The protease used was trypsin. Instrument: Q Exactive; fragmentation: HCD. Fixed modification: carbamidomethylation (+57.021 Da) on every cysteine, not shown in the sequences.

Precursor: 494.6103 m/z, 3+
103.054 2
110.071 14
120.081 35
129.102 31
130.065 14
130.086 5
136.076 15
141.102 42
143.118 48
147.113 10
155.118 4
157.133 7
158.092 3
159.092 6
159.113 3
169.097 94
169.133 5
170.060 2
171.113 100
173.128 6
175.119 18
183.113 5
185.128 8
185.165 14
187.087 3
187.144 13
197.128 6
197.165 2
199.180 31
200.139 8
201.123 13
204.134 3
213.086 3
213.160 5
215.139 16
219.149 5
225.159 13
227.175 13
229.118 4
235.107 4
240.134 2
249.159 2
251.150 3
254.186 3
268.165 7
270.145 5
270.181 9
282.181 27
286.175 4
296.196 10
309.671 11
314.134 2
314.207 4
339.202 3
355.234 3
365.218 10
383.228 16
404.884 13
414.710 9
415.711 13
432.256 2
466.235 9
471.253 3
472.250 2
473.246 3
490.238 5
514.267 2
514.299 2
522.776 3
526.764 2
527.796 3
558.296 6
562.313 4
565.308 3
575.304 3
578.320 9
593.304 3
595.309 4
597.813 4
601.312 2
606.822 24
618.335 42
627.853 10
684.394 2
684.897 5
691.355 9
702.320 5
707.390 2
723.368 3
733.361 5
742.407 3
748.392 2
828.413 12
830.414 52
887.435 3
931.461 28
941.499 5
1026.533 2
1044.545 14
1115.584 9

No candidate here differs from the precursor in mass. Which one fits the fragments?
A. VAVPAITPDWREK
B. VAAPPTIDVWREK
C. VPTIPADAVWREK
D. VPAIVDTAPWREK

VAVPAITPDWREK, labeled A. In terms of matched b and y ions, the counts are 16 for A, 6 for B, 5 for C and 6 for D.

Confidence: 99%
Ion assignments: 129.102 is y1-H2O, 130.086 is y1-NH3, 143.118 is a2, 147.113 is y1, 159.092 is imm W, 171.113 is b2, 268.165 is int AVP, 270.181 is b3, 282.181 is int PAI, 286.175 is int AIT, 309.671 is y4(2+), 314.134 is int TPD, 339.202 is int AVPA, 383.228 is int PAIT, 404.884 is y10(3+), 415.711 is y6(2+), 432.256 is y3, 466.235 is y7(2+), 514.267 is y8-NH3(2+), 522.776 is y8(2+), 558.296 is y9(2+), 595.309 is int PAITPD, 597.813 is y10-H2O(2+), 601.312 is y4-NH3, 606.822 is y10(2+), 618.335 is y4, 733.361 is y5, 830.414 is y6, 931.461 is y7, 1026.533 is y8-H2O, 1044.545 is y8, 1115.584 is y9
Likely also present: ILVTLLHEMQKR, 3+, precursor 494.30. Ions: 175.119 is y1, 227.175 is b2, 562.313 is y4, 691.355 is y5, 828.413 is y6, 941.499 is y7